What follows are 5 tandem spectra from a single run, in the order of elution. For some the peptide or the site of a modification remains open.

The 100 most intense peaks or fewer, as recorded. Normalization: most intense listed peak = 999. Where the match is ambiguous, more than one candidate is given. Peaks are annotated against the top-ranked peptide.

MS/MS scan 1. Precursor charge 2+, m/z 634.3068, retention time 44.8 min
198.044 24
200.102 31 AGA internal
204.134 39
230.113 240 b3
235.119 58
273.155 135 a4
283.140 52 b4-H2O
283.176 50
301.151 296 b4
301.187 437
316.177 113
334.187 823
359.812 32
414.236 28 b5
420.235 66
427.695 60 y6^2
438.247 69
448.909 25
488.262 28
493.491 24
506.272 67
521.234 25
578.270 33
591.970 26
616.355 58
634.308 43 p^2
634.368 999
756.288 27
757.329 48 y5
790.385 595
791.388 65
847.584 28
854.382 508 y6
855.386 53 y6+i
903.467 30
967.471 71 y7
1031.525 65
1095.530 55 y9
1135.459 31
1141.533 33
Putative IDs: {"TAGAIPYQQM(diox)R": 0.85, "something else": 0.15}
PTMs: dioxidation on M10
Bond coverage: 5 of 10
Source protein: Thioredoxin 1 (trx1, Q8KEA4)
Location: 83-93
Order not shown by the fragments: T1-A2, Y7-R11

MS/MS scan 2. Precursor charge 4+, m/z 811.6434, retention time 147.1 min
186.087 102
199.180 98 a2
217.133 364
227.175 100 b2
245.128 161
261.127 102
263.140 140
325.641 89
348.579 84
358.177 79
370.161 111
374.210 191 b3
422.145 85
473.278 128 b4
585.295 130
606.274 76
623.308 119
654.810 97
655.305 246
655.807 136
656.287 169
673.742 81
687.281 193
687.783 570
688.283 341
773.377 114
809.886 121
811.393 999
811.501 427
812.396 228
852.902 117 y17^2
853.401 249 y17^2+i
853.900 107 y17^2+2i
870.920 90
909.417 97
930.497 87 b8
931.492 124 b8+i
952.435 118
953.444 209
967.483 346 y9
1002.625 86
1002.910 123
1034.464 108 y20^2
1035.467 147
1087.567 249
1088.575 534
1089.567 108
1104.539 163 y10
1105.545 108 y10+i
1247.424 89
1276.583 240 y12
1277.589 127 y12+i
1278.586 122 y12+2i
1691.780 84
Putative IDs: {"LLM(ox)VLDQTPFYAESGGQVGDHGTLETAGYR via the M+2 peak": 0.90}
PTMs: oxidation on M3
Bond coverage: 9 of 29
Source protein: Alanine--tRNA ligase (alaS, Q8KG04)
Location: 482-511
Order not shown by the fragments: L5-T8, P9-F10, Y11-E13, S14-V18, G19-D20, G22-R30

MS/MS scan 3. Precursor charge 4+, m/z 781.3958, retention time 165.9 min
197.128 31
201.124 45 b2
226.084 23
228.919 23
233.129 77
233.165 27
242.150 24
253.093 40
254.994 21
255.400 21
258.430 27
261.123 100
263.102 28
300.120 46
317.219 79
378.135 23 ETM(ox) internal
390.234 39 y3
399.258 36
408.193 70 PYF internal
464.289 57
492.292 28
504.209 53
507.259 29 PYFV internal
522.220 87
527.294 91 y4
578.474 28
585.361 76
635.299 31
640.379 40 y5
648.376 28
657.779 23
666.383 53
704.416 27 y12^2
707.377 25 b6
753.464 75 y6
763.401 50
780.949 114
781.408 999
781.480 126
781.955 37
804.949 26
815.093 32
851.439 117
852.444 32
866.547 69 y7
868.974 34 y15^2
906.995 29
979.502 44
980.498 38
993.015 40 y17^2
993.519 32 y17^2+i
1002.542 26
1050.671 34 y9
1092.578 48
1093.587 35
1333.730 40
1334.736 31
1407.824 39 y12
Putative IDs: {"LSPYFVTNSETM(ox)EAELDEALILIHDKK": 0.90}
PTMs: oxidation on M12
Bond coverage: 11 of 26
Source protein: Chaperonin GroEL (groEL, Q8KF02)
Location: 200-226
Peptide ends: one end was not made by the enzyme
Order not shown by the fragments: L1-S2, P3-V6, T7-E10, T11-M12, E13-E15, L16-E18, A19-L20, D25-K27

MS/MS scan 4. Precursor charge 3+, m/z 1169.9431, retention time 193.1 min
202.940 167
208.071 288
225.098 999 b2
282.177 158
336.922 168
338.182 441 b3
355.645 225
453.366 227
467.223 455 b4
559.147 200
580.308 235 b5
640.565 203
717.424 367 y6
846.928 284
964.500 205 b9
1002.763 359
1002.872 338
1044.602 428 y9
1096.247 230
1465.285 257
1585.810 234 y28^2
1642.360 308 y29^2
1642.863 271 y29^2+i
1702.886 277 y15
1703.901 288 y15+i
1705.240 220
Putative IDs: {"SHIELLEAAYN(deam)HELAITQSINDLVDTALREK": 0.65, "SHIELLEAAYNHELAITQSINDLVDTALREK via the M+1 peak": 0.25, "something else": 0.10}
Source protein: Ferritin (ftn, Q8KBP5)
Location: 82-112

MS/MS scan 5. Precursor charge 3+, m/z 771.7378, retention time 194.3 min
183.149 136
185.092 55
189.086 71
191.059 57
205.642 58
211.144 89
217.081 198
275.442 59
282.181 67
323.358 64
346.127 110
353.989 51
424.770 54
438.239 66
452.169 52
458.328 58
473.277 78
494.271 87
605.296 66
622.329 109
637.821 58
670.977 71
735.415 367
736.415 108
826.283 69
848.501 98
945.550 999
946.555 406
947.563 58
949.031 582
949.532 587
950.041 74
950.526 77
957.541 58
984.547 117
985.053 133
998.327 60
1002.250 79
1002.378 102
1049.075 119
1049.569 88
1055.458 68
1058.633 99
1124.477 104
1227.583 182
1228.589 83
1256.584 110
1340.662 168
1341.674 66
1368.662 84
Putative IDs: no reliable match

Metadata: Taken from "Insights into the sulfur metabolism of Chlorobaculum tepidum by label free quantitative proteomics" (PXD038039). Taxon: Chlorobaculum tepidum TLS. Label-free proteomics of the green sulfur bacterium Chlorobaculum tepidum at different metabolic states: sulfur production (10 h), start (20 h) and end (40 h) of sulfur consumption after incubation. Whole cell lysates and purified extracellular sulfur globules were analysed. Sample details: material: whole cell lysate; time: 40 hours post incubation. Digestion of the proteins employed trypsin. Which fragmentation method? HCD.